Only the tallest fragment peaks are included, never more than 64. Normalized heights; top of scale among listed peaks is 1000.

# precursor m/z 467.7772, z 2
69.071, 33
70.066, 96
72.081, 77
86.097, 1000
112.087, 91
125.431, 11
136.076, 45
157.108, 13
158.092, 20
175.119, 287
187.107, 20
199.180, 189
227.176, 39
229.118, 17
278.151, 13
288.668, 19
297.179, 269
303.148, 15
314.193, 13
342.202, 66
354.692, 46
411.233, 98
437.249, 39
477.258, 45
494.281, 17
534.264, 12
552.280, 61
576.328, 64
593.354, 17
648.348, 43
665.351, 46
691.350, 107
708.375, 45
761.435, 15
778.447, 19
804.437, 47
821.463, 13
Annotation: 175.12 -> y1 | 494.28 -> y3 | 593.35 -> y4 | 297.18 -> y4^2+ | 708.38 -> y5 | 354.69 -> y5^2+ | 821.46 -> y6 | 411.23 -> y6^2+ | 227.18 -> b2 | 342.20 -> b3 | 157.11 -> y1-H2O | 158.09 -> y1-NH3 | 314.19 -> y2-NH3 | 477.26 -> y3-NH3 | 576.33 -> y4-NH3 | 288.67 -> y4-NH3^2+ | 691.35 -> y5-NH3 | 804.44 -> y6-NH3 | 199.18 -> a2 | 229.12 -> int LD | 534.26 -> int DVYR | 72.08 -> immonium V | 86.10 -> immonium L/I | 112.09 -> immonium R-NH3 | 136.08 -> immonium Y
Potential peptides:
1. ILDVYRR [high, 98%]
Modified residues: none
Formula: C42H71N13O11
Precursor error: +0.3 ppm
Share of listed intensity explained: 87%
Observed mass: 933.540 Da
Order taken from the database: Y5-R6

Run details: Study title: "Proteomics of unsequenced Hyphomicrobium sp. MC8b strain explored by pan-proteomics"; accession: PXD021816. The sample is from Hyphomicrobium sp. MC8b. Sample details: strain: MC8b; material: cells; medium: mineral minimal medium; time: exponential phase; genome: PRJEB40967. Digestion: trypsin. Run on Q Exactive HF.